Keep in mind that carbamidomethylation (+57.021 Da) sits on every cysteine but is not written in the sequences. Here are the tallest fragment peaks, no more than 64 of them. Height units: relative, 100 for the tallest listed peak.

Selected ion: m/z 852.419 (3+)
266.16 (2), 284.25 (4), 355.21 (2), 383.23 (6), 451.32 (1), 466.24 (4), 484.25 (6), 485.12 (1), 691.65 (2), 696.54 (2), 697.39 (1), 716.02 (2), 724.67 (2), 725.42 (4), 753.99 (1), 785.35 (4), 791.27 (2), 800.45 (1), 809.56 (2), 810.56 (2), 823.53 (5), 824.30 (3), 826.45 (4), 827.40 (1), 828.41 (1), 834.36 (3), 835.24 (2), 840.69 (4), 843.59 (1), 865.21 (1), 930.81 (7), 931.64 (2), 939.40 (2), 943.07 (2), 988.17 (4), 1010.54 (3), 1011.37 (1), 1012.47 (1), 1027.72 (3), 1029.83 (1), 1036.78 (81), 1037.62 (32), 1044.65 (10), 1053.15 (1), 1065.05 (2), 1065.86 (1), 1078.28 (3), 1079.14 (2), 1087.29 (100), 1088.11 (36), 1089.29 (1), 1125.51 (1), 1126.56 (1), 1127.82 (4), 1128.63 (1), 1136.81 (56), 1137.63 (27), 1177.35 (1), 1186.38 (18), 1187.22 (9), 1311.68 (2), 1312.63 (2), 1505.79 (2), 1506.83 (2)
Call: SPVVTPDIQIGHGEDAIEMDLYR
P(correct): 0.99
Also possible: none in contention
PTMs: none
Chemical formula: C111H175N29O38S
Calculated mass: 2554.2374 Da
Matched intensity: 64%
Protein: ATP-dependent Clp protease proteolytic subunit (CHLRE_06g299650v5, A8INX1)
Residues: 57-79
Species: Chlamydomonas reinhardtii
Neutral mass: 2554.235 Da
Stretches of unproven order: I8-H12, G13-D15, A16-I17, E18-R23
Fragment matches: 1087.29 (y19++) | 1036.78 (y18++) | 1136.81 (y20++) | 1186.38 (y21++) | 930.81 (y16++) | 484.25 (b5+) | 383.23 (b4+) | 823.53 (y22+++) | 466.24 (b5-H2O+) | 284.25 (b3+) | 988.17 (y17++) | 826.45 (y6+) | 1127.82 (y20-H2O++) | 1010.54 (y8+) | 1078.28 (y19-H2O++) | 1027.72 (y18-H2O++) | 355.21 (a4+) | 1311.68 (y11+) | 1312.63 (y11+ isotope) | 485.12 (b5+ isotope) | 1011.37 (y8+ isotope) | 827.40 (y6+ isotope)

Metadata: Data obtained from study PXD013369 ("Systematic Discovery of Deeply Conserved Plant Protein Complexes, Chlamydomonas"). The sample was prepared from Chlamydomonas reinhardtii. The sample: run type: fraction series; material: whole cells; fraction: 50. For digestion, trypsin was used. Precursor fragmentation: CID. Fragment m/z values are accurate only to about 0.5.